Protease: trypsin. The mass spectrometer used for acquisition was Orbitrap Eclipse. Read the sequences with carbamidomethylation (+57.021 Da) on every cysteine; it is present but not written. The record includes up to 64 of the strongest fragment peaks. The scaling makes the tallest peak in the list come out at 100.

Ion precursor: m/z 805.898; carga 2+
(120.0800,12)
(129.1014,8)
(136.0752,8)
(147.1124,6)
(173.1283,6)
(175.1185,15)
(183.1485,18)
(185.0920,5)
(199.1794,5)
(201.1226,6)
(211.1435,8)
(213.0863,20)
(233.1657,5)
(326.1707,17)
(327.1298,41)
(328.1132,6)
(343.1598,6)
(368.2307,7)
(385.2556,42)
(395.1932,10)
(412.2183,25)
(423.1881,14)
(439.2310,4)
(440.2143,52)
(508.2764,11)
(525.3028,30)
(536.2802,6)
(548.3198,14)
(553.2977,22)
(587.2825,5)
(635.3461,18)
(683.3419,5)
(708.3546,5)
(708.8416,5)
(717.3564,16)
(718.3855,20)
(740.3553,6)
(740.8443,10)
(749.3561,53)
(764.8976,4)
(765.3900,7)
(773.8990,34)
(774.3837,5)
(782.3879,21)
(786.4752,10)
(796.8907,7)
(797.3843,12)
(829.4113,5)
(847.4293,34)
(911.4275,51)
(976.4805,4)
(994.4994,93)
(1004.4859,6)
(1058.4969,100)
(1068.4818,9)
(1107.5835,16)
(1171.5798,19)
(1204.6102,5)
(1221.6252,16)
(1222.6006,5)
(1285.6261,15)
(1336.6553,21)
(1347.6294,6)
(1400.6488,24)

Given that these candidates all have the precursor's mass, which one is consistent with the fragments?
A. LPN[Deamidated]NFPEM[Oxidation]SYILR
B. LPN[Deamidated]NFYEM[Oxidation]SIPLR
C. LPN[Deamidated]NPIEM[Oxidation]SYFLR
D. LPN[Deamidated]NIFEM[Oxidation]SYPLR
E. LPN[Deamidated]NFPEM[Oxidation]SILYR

It's D: LPN[Deamidated]NIFEM[Oxidation]SYPLR. Compare the matched b and y ions: 9 for A, 10 for B, 8 for C, 16 for D and 9 for E.

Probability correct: 99%
Ion assignments: 175.1185 y1+ | 385.2556 y3+ | 548.3198 y4+ | 635.3461 y5+ | 782.3879 y6+ | 911.4275 y7+ | 1058.4969 y8+ | 1171.5798 y9+ | 1285.6261 y10+ | 1400.6488 y11+ | 749.3561 y12++ | 211.1435 b2+ | 326.1707 b3+ | 440.2143 b4+ | 553.2977 b5+ | 829.4113 b7+ | 368.2307 y3-NH3+ | 718.3855 y6-CH4SO+ | 847.4293 y7-CH4SO+ | 994.4994 y8-CH4SO+ | 1107.5835 y9-CH4SO+ | 1221.6252 y10-CH4SO+ | 1336.6553 y11-CH4SO+ | 717.3564 y12-CH4SO++ | 740.3553 y12-H2O++ | 740.8443 y12-NH3++ | 423.1881 b4-NH3+ | 683.3419 b6-NH3+ | 183.1485 a2+ | 412.2183 a4+ | 525.3028 a5+ | 773.8990 prec-CH4SO++ | 796.8907 prec-H2O++ | 797.3843 prec-NH3++ | 185.0920 int(PN[Deamidated]-CO) | 213.0863 int(PN[Deamidated]) | 327.1298 int(PN[Deamidated]N) | 343.1598 int(N[Deamidated]NI) | 587.2825 int(PN[Deamidated]NIF) | 120.0800 F immonium | 136.0752 Y immonium